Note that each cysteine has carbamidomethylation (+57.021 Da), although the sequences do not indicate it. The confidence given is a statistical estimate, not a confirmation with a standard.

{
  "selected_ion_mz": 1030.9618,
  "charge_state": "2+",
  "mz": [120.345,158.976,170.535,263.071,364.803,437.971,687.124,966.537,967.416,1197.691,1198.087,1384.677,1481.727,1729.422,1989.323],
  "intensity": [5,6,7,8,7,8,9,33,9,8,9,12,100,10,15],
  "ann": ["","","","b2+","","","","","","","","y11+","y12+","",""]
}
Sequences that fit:
1. M[Oxidation]DSTEPPYSESRFEEIK: 60%

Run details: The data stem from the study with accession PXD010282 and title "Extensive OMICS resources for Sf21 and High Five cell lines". The study covers Spodoptera frugiperda and Trichoplusia ni. The sample: strain: High Five; material: cells; extract: tryptic peptides, high pH reversed-phase prefractionated; method: MaxQuant Andromeda peak list, HCD FTMS. Enzyme: trypsin. The software merged each recognised isotope cluster into one peak at charge 1.